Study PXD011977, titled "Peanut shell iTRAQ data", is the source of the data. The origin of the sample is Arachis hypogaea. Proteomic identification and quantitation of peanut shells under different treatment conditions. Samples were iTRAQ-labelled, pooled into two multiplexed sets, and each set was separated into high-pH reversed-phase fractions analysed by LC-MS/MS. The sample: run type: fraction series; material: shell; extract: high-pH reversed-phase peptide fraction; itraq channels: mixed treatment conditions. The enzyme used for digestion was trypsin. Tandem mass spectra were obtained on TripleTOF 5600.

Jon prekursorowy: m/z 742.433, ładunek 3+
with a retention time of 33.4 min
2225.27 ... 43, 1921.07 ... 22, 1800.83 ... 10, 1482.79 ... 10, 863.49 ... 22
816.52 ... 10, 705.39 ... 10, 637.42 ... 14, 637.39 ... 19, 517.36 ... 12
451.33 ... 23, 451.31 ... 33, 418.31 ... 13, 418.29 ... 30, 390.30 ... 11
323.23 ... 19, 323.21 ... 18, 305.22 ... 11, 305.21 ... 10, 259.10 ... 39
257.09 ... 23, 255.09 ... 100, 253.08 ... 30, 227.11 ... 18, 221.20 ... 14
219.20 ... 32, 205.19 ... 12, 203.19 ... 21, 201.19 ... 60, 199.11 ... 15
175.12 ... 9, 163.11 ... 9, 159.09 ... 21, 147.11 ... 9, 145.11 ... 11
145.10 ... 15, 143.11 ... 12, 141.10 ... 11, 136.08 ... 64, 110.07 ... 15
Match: [iTRAQ8plex]-LVAIDLGDRPAWYK[iTRAQ8plex], probability 90%
Formula: C90[13C]14H165N25[15N]2O26 | Theoretical neutral mass: 2224.2829 Da | Explained intensity: 27% | Bond coverage: 4 of 13
Assigned peaks: 451.31 (y1) | 705.39 (y9 2+) | 418.29 (b1) | 517.36 (b2) | 816.52 (b5) | 390.30 (a1) | 2225.27 (parent) | 136.08 (imm(Y)) | 159.09 (imm(W))